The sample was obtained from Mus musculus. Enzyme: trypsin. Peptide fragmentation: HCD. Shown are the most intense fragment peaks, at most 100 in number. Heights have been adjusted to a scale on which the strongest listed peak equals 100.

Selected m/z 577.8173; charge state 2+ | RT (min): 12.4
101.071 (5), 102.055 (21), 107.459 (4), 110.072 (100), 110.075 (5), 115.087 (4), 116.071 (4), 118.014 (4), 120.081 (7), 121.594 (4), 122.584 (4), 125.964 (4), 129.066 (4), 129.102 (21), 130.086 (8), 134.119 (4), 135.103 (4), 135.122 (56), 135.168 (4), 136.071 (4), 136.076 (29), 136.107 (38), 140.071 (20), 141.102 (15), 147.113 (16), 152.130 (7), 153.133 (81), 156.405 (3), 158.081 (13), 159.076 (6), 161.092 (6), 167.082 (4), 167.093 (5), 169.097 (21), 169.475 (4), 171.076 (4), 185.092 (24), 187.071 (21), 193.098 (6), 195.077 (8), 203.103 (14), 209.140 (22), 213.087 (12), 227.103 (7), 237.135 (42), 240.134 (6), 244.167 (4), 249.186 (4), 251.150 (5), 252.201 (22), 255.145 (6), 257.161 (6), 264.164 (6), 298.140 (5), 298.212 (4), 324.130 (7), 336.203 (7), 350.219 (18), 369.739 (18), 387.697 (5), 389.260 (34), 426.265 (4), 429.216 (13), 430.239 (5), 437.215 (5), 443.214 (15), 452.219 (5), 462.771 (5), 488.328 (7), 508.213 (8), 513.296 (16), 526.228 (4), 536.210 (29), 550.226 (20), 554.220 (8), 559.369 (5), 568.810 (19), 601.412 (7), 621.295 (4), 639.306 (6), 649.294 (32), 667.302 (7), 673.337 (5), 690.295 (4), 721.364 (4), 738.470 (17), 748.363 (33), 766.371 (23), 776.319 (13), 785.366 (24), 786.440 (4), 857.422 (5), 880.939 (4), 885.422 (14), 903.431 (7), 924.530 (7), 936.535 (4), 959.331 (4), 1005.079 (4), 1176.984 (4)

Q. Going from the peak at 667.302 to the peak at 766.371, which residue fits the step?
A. It works out to 99.069, which fits valine (V) (residue mass 99.068).

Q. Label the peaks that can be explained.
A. 153.133 y1, 252.201 y2, 389.260 y3, 488.328 y4, 601.412 y5, 738.470 y6, 369.739 y6++, 924.530 y8, 462.771 y8++, 513.296 y9++, 554.220 b5, 667.302 b6, 766.371 b7, 903.431 b8, 452.219 b8++, 135.122 y1-H2O, 136.107 y1-NH3, 213.087 b2-H2O, 536.210 b5-H2O, 649.294 b6-H2O, 748.363 b7-H2O, 885.422 b8-H2O, 443.214 b8-H2O++, 102.055 a1, 203.103 a2, 526.228 a5, 639.306 a6, 568.810 p-H2O++, 159.076 internal TG, 187.071 internal GE, 209.140 internal VH-CO, 237.135 internal VH, 251.150 internal HL, 324.130 internal GEH, 336.203 internal VHV, 350.219 internal HLV, 437.215 internal GEHL, 110.072 immonium H

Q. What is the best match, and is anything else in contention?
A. {"ETGEHLVHVK(+6)": 0.99}

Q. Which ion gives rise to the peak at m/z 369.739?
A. The identity of the m/z 369.739 peak is y6++: the last 6 residues (HLVHVK), charge 2+.

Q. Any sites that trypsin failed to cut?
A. Count: 0.

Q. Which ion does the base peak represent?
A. m/z 110.072 is due to immonium H, that is, the immonium ion of histidine.

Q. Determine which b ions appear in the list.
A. b5, b6, b7 and b8.